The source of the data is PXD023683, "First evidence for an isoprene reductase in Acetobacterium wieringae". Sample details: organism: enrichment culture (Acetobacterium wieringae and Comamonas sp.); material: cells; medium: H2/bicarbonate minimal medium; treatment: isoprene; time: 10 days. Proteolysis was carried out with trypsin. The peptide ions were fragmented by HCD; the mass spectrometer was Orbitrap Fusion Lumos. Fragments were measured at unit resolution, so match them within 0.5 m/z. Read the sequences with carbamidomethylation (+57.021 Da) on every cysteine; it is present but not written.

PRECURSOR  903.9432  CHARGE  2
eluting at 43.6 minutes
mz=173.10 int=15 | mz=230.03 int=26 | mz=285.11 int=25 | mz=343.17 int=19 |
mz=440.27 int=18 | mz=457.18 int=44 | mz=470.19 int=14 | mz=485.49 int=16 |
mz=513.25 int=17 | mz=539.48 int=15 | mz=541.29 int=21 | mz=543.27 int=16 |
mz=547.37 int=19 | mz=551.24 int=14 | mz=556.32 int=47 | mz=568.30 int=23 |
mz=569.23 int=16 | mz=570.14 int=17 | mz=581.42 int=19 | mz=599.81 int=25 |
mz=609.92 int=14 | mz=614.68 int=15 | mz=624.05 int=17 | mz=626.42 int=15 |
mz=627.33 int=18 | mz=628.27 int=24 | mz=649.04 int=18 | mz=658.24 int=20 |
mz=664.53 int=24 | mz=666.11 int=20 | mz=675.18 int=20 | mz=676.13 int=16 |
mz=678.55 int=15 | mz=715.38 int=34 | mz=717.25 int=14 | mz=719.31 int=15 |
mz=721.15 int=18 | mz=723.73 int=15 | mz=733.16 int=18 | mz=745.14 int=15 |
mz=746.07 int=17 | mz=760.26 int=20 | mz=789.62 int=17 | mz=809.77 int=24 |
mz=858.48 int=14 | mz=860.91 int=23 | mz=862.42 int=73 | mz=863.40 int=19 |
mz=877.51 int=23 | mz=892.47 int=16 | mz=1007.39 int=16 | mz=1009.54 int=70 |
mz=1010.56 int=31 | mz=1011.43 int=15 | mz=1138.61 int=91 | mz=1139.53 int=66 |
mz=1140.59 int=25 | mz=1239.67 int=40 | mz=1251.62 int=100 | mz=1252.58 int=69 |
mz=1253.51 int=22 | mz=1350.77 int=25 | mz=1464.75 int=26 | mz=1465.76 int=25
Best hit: (carb)-EGLNVLEFFSSTHGAR
P(correct): 0.90
Not ruled out: none found
Elemental formula: C79H119N23O26; Intensity explained: 55%; Backbone bonds with an ion: 12 of 15; Precursor neutral mass: 1805.872 Da
Identified fragments:
mz=173.10 int=15 [b1] | mz=230.03 int=26 [b2] | mz=285.11 int=25 [y3-H2O] | mz=343.17 int=19 [b3] |
mz=440.27 int=18 [y4] | mz=457.18 int=44 [b4] | mz=470.19 int=14 [?] | mz=485.49 int=16 [?] |
mz=513.25 int=17 [?] | mz=539.48 int=15 [?] | mz=541.29 int=21 [y5] | mz=543.27 int=16 [?] |
mz=547.37 int=19 [?] | mz=551.24 int=14 [?] | mz=556.32 int=47 [b5] | mz=568.30 int=23 [?] |
mz=569.23 int=16 [?] | mz=570.14 int=17 [?] | mz=581.42 int=19 [?] | mz=599.81 int=25 [?] |
mz=609.92 int=14 [?] | mz=614.68 int=15 [?] | mz=624.05 int=17 [?] | mz=626.42 int=15 [y11^2] |
mz=627.33 int=18 [?] | mz=628.27 int=24 [y6] | mz=649.04 int=18 [?] | mz=658.24 int=20 [?] |
mz=664.53 int=24 [?] | mz=666.11 int=20 [?] | mz=675.18 int=20 [?] | mz=676.13 int=16 [?] |
mz=678.55 int=15 [?] | mz=715.38 int=34 [y7] | mz=717.25 int=14 [?] | mz=719.31 int=15 [?] |
mz=721.15 int=18 [?] | mz=723.73 int=15 [?] | mz=733.16 int=18 [y13^2] | mz=745.14 int=15 [?] |
mz=746.07 int=17 [?] | mz=760.26 int=20 [?] | mz=789.62 int=17 [y14^2] | mz=809.77 int=24 [?] |
mz=858.48 int=14 [?] | mz=860.91 int=23 [?] | mz=862.42 int=73 [y8] | mz=863.40 int=19 [y8 iso1] |
mz=877.51 int=23 [?] | mz=892.47 int=16 [?] | mz=1007.39 int=16 [?] | mz=1009.54 int=70 [y9] |
mz=1010.56 int=31 [y9 iso1] | mz=1011.43 int=15 [?] | mz=1138.61 int=91 [y10] | mz=1139.53 int=66 [y10 iso1] |
mz=1140.59 int=25 [?] | mz=1239.67 int=40 [?] | mz=1251.62 int=100 [y11] | mz=1252.58 int=69 [y11 iso1] |
mz=1253.51 int=22 [?] | mz=1350.77 int=25 [y12] | mz=1464.75 int=26 [y13] | mz=1465.76 int=25 [y13 iso1]